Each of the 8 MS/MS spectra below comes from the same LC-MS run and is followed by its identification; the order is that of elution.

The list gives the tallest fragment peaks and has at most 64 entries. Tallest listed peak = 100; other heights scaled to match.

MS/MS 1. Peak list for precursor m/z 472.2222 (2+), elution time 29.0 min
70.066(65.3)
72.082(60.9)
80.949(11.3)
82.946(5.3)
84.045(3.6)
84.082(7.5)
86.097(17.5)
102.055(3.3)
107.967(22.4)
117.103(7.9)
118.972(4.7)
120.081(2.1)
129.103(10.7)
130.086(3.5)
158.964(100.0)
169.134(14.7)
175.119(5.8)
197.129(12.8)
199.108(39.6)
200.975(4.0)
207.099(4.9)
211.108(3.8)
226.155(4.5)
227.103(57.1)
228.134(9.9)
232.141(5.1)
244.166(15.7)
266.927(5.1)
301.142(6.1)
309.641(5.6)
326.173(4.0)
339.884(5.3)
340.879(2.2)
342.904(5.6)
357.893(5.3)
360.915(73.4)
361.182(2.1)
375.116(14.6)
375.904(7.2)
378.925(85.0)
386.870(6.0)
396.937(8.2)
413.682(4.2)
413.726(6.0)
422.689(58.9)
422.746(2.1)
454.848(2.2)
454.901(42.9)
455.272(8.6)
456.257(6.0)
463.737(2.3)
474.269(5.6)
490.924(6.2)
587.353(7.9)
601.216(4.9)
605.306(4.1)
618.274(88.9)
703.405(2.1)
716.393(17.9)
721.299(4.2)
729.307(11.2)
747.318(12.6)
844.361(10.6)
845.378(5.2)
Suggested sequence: VPEPC[+45.9877]QPK
Estimated confidence: 90%
Lower-ranked matches: none
Assigned peaks:
| m/z | ion |
|---|---|
| 244.17 | y2 |
| 618.27 | y5 |
| 309.64 | y5^2 |
| 747.32 | y6 |
| 422.69 | y7^2 |
| 197.13 | b2 |
| 326.17 | b3 |
| 129.10 | y1-H2O |
| 130.09 | y1-NH3 |
| 226.16 | y2-H2O |
| 729.31 | y6-H2O |
| 413.68 | y7-H2O^2 |
| 169.13 | a2 |
| 375.12 | internal PC[+45.9877]Q |
| 601.22 | internal PEPC[+45.9877]Q |
| 70.07 | imm. P |
| 72.08 | imm. V |
| 84.05 | imm. E-H2O |
| 84.08 | imm. K-NH3 |
| 102.06 | imm. E |

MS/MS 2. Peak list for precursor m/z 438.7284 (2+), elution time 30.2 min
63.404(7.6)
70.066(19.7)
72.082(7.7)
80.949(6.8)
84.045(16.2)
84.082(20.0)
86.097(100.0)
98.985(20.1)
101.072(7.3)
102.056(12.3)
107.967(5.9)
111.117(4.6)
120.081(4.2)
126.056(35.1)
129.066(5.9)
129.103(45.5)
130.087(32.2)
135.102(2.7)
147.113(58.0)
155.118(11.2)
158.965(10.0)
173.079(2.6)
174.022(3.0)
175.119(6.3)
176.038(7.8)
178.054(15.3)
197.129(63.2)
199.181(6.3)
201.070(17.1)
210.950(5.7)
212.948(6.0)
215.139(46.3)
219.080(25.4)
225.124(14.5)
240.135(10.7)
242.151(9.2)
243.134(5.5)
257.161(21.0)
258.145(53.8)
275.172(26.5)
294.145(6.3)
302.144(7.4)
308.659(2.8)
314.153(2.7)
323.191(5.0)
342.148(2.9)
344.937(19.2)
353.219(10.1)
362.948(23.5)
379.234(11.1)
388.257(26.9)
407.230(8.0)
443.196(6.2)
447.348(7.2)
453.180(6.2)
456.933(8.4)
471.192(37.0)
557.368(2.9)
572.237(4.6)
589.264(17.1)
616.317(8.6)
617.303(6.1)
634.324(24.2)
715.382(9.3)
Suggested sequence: ELMDLQK
Estimated confidence: 90%
Lower-ranked matches: none
Precursor error: -0.0 ppm
Protein: Ryanodine receptor 2 (RYR2, Q92736)
Assigned peaks:
| m/z | ion |
|---|---|
| 147.11 | y1 |
| 275.17 | y2 |
| 388.26 | y3 |
| 634.32 | y5 |
| 243.13 | b2 |
| 129.10 | y1-H2O |
| 130.09 | y1-NH3 |
| 257.16 | y2-H2O |
| 258.15 | y2-NH3 |
| 616.32 | y5-H2O |
| 617.30 | y5-NH3 |
| 308.66 | y5-H2O^2 |
| 225.12 | b2-H2O |
| 471.19 | b4-H2O |
| 102.06 | a1 |
| 215.14 | a2 |
| 242.15 | internal LQ |
| 84.05 | imm. E-H2O |
| 84.08 | imm. K-NH3 |
| 86.10 | imm. L/I |
| 101.07 | imm. Q |

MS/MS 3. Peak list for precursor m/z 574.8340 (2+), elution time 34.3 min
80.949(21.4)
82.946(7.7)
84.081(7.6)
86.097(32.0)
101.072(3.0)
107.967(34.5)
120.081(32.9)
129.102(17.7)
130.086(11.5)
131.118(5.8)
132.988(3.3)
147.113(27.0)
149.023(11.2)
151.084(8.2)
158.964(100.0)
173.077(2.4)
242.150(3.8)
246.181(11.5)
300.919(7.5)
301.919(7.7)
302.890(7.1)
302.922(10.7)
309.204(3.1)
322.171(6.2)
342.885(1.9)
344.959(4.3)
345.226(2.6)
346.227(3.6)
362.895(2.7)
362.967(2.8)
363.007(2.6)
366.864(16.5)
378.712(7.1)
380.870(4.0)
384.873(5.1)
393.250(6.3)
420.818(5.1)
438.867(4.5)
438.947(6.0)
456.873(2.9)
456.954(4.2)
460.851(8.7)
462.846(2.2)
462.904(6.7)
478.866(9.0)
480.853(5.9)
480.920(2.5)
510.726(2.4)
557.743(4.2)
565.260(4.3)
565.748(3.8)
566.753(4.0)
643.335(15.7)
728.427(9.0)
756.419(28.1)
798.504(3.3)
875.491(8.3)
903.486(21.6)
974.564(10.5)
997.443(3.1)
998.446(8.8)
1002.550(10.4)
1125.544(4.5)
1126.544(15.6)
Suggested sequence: LRGGMQIFVK
Estimated confidence: 90%
Lower-ranked matches: none
Precursor error: -0.1 ppm
Assigned peaks:
| m/z | ion |
|---|---|
| 147.11 | y1 |
| 246.18 | y2 |
| 393.25 | y3 |
| 643.34 | b6 |
| 322.17 | b6^2 |
| 756.42 | b7 |
| 378.71 | b7^2 |
| 903.49 | b8 |
| 1002.55 | b9 |
| 129.10 | y1-H2O |
| 130.09 | y1-NH3 |
| 309.20 | b3-H2O |
| 728.43 | a7 |
| 875.49 | a8 |
| 974.56 | a9 |
| 84.08 | imm. K-NH3 |
| 86.10 | imm. L/I |
| 101.07 | imm. Q |
| 120.08 | imm. F |

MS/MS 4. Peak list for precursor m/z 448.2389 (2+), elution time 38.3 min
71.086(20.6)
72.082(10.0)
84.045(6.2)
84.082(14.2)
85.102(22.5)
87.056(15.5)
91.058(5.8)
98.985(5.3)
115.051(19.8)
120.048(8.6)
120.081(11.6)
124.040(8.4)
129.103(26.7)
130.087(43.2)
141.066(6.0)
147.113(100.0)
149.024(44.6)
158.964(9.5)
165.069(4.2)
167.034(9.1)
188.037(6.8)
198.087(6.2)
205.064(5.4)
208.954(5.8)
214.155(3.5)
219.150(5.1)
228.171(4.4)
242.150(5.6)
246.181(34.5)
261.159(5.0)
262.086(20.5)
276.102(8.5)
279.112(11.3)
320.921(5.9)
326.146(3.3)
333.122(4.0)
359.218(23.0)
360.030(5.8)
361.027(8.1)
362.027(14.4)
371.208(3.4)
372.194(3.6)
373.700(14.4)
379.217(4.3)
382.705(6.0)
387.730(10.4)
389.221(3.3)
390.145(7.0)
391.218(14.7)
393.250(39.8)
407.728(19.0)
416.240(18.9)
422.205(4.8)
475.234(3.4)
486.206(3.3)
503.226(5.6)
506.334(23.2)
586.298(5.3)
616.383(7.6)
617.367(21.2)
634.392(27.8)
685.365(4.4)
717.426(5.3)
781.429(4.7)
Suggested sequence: GGM(ox)QIFVK
Estimated confidence: 99%
Lower-ranked matches: none
Precursor error: -0.1 ppm
Assigned peaks:
| m/z | ion |
|---|---|
| 147.11 | y1 |
| 246.18 | y2 |
| 393.25 | y3 |
| 506.33 | y4 |
| 634.39 | y5 |
| 781.43 | y6 |
| 391.22 | y6^2 |
| 115.05 | b2 |
| 262.09 | b3 |
| 390.15 | b4 |
| 503.23 | b5 |
| 129.10 | y1-H2O |
| 130.09 | y1-NH3 |
| 228.17 | y2-H2O |
| 617.37 | y5-NH3 |
| 717.43 | y6-CH4SO |
| 359.22 | y6-CH4SO^2 |
| 382.71 | y6-NH3^2 |
| 198.09 | b3-CH4SO |
| 326.15 | b4-CH4SO |
| 486.21 | b5-NH3 |
| 586.30 | b6-CH4SO |
| 685.37 | b7-CH4SO |
| 87.06 | a2 |
| 475.23 | a5 |
| 416.24 | precursor-CH4SO^2 |
| 205.06 | internal GM(ox) |
| 214.16 | internal QI-CO |
| 242.15 | internal QI |
| 261.16 | internal IF |
| 276.10 | internal M(ox)Q |
| 333.12 | internal GM(ox)Q |
| 389.22 | internal QIF |
| 72.08 | imm. V |
| 84.05 | imm. Q-NH3 |
| 84.08 | imm. K-NH3 |
| 120.08 | imm. F |

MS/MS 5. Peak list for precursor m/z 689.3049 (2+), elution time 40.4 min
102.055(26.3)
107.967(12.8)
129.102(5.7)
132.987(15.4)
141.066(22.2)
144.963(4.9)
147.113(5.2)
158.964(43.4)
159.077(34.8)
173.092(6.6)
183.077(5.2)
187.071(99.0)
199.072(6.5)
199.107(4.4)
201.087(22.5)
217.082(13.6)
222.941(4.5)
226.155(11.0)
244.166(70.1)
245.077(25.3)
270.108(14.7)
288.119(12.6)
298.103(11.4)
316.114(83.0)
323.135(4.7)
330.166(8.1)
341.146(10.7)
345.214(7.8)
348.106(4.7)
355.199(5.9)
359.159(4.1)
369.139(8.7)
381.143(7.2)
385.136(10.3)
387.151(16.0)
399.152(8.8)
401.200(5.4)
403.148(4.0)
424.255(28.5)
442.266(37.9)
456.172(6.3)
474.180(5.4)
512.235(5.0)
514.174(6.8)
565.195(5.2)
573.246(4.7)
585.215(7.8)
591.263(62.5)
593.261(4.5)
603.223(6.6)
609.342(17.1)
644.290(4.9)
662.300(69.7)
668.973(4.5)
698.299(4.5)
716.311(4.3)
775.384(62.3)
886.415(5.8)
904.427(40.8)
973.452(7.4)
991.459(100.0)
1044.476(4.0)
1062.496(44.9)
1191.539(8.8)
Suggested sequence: ADEASELAC[+45.9877]PTPK
Estimated confidence: 90%
Lower-ranked matches: none
Protein: Fatty acid synthase (FASN, P49327)
Assigned peaks:
| m/z | ion |
|---|---|
| 147.11 | y1 |
| 244.17 | y2 |
| 345.21 | y3 |
| 442.27 | y4 |
| 591.26 | y5 |
| 662.30 | y6 |
| 775.38 | y7 |
| 904.43 | y8 |
| 991.46 | y9 |
| 1062.50 | y10 |
| 1191.54 | y11 |
| 187.07 | b2 |
| 316.11 | b3 |
| 387.15 | b4 |
| 474.18 | b5 |
| 603.22 | b6 |
| 716.31 | b7 |
| 129.10 | y1-H2O |
| 226.16 | y2-H2O |
| 424.26 | y4-H2O |
| 644.29 | y6-H2O |
| 886.42 | y8-H2O |
| 973.45 | y9-H2O |
| 1044.48 | y10-H2O |
| 298.10 | b3-H2O |
| 369.14 | b4-H2O |
| 456.17 | b5-H2O |
| 585.22 | b6-H2O |
| 698.30 | b7-H2O |
| 159.08 | a2 |
| 288.12 | a3 |
| 359.16 | a4 |
| 173.09 | internal EA-CO |
| 183.08 | internal EA-H2O |
| 199.07 | internal SE-H2O |
| 199.11 | internal PT |
| 201.09 | internal EA |
| 217.08 | internal SE |
| 245.08 | internal DE |
| 330.17 | internal SEL |
| 348.11 | internal C[+45.9877]PT |
| 401.20 | internal ASEL |
| 403.15 | internal DEAS |
| 102.06 | imm. E |

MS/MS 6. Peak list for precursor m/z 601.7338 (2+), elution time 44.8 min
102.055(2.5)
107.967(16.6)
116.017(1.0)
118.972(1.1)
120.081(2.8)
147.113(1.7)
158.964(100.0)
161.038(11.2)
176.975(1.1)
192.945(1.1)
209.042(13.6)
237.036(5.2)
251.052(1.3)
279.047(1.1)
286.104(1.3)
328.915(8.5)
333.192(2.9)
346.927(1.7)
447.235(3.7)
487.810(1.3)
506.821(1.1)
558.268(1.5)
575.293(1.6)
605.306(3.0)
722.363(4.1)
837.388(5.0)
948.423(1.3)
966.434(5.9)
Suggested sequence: SC[+45.9877]EDFQNWK
Estimated confidence: 90%
Lower-ranked matches: none
Protein: E3 ubiquitin-protein ligase RNF31 (RNF31, Q96EP0)
Assigned peaks:
| m/z | ion |
|---|---|
| 147.11 | y1 |
| 333.19 | y2 |
| 447.24 | y3 |
| 575.29 | y4 |
| 722.36 | y5 |
| 837.39 | y6 |
| 966.43 | y7 |
| 237.04 | b2 |
| 558.27 | y4-NH3 |
| 948.42 | y7-H2O |
| 209.04 | a2 |
| 102.06 | imm. E |
| 120.08 | imm. F |

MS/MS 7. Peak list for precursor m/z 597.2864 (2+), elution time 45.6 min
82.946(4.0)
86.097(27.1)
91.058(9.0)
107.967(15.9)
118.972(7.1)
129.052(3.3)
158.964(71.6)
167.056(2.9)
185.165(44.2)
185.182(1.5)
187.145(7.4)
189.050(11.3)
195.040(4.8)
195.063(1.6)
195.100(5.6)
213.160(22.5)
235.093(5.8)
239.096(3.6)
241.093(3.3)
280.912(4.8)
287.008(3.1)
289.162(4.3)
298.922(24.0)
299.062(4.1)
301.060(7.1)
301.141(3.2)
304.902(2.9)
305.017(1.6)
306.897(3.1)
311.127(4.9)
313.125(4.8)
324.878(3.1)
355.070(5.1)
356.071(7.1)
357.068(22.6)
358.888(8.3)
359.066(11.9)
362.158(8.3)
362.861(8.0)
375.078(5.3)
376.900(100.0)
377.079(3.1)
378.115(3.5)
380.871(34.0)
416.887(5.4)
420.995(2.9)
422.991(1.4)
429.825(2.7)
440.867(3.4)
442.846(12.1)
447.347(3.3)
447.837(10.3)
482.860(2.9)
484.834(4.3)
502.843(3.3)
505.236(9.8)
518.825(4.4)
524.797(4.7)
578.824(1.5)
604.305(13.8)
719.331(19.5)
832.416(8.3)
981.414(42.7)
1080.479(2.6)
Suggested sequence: LVC[+45.9877]LDVSENR
Estimated confidence: 90%
Lower-ranked matches: none
Protein: Protein scribble homolog (SCRIB, Q14160)
Assigned peaks:
| m/z | ion |
|---|---|
| 289.16 | y2 |
| 505.24 | y4 |
| 604.31 | y5 |
| 719.33 | y6 |
| 832.42 | y7 |
| 981.41 | y8 |
| 1080.48 | y9 |
| 213.16 | b2 |
| 362.16 | b3 |
| 185.17 | a2 |
| 378.12 | internal C[+45.9877]LD |
| 86.10 | imm. L/I |

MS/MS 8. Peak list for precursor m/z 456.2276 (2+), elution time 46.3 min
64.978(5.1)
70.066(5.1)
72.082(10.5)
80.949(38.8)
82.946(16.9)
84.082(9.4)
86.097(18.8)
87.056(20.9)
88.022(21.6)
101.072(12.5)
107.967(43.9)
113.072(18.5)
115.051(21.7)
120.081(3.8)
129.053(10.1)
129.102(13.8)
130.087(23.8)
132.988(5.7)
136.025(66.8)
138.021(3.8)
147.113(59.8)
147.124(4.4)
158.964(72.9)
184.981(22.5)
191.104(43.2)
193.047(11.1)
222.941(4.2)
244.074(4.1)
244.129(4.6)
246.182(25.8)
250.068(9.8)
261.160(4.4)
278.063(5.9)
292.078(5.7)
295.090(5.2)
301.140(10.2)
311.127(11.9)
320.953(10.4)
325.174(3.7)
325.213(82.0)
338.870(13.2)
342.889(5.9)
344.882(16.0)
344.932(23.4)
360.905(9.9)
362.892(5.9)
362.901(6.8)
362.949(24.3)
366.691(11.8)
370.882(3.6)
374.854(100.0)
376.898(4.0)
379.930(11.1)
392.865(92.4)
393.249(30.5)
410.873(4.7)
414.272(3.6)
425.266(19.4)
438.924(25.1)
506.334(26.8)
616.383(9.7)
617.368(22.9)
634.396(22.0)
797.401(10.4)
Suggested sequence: C[+45.9877]QLQFVK
Estimated confidence: 90%
Lower-ranked matches: none
Protein: Microtubule cross-linking factor 3 (MTCL3, Q5TF21)
Assigned peaks:
| m/z | ion |
|---|---|
| 147.11 | y1 |
| 246.18 | y2 |
| 393.25 | y3 |
| 261.16 | y4^2 |
| 634.40 | y5 |
| 278.06 | b2 |
| 129.10 | y1-H2O |
| 130.09 | y1-NH3 |
| 617.37 | y5-NH3 |
| 250.07 | a2 |
| 72.08 | imm. V |
| 84.08 | imm. K-NH3 |
| 86.10 | imm. L/I |
| 101.07 | imm. Q |
| 120.08 | imm. F |

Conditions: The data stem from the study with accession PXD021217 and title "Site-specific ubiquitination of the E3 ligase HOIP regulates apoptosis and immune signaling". Species: Homo sapiens. The study asks how site-specific ubiquitination of the LUBAC catalytic subunit HOIP regulates TNF-induced NF-kB signalling and apoptosis. For mass spectrometry, Myc-HOIP was expressed in HEK293T cells with or without OTULIN (wild type or catalytically inactive C129A), linear-ubiquitinated proteins were pulled down with a GST-linear TUBE, and gel regions at and above the HOIP band were digested to map HOIP ubiquitination sites. Experimental condition: strain: HEK293T; material: cells; extract: GST-linear TUBE pulldown, in-gel tryptic digest. Protease used: trypsin. Acquired on Q Exactive with HCD.